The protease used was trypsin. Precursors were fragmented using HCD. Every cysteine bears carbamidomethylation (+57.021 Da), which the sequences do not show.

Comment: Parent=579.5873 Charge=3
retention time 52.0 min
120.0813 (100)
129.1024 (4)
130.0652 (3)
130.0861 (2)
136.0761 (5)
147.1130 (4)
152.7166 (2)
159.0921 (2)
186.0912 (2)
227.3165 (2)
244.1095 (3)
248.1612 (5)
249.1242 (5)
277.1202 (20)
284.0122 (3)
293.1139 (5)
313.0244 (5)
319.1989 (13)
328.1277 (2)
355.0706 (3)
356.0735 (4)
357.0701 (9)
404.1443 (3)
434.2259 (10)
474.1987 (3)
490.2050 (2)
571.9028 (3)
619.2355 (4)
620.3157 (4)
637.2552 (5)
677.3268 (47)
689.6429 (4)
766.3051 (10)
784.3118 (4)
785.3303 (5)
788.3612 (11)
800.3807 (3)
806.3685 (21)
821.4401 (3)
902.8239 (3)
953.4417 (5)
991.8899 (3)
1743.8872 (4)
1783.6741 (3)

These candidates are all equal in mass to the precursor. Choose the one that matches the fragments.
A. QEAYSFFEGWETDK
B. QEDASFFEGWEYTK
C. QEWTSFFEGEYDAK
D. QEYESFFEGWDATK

D. Matched ions (b and y): 1 for A, 2 for B, 1 for C and 9 for D.

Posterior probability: 0.99
Interpreted peaks: 120.0813 is imm(F), 129.1024 is y1-18, 130.0861 is y1-17, 136.0761 is imm(Y), 147.1130 is y1, 159.0921 is imm(W), 244.1095 is int. GW, 248.1612 is y2, 249.1242 is int. FE-28, 277.1202 is int. FE, 293.1139 is int. EY, 319.1989 is y3, 404.1443 is b3-17, 434.2259 is y4, 474.1987 is int. WDAT, 619.2355 is b5-18, 637.2552 is b5, 677.3268 is y6, 766.3051 is b6-18, 784.3118 is b6, 788.3612 is y7-18, 806.3685 is y7, 953.4417 is y8